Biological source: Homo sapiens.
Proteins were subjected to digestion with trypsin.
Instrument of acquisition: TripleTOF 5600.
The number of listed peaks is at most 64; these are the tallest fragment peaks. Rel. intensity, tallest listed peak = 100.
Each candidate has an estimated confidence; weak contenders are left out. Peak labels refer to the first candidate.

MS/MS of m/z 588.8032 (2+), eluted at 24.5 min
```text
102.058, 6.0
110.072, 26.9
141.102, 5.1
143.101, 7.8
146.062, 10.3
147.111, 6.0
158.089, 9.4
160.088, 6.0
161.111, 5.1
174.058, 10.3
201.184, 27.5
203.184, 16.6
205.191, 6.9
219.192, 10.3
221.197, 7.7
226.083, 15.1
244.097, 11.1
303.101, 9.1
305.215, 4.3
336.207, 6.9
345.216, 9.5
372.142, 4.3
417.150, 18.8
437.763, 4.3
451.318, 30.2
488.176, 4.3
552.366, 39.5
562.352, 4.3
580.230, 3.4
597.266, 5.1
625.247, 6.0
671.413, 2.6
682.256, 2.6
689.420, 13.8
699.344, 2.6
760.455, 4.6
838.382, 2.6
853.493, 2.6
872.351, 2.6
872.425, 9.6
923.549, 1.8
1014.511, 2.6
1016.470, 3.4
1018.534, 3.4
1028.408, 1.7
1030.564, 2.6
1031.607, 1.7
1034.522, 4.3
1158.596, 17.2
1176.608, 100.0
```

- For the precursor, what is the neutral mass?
  Subtract 1.00728 from the m/z and multiply the result by 2: 1175.592 Da.

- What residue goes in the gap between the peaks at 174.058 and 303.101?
  Gap of 129.043 observed, consistent with residue mass 129.043 for glutamate (E).

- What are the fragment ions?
  y1: 451.318
y2: 552.366
y3: 689.420
y4: 760.455
y5²⁺: 437.763
b1: 174.058
b2: 303.101
b3: 417.150
b4: 488.176
b5: 625.247
y3-H2O: 671.413
a1: 146.062
immonium H: 110.072
cleaved tag: 305.215

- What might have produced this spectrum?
  * [+42.0106]-MENAHTK[+304.2054] (confidence 99%)

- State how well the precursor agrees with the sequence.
  A theoretical m/z of 588.8029 puts the error at +0.6 ppm.

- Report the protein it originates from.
  Sarcoplasmic/endoplasmic reticulum calcium ATPase 2 (ATP2A2, P16615), residues 1 to 7.

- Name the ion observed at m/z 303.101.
  m/z: 303.101 | Ion: b2 | Description: the first 2 residues (ME), charge 1+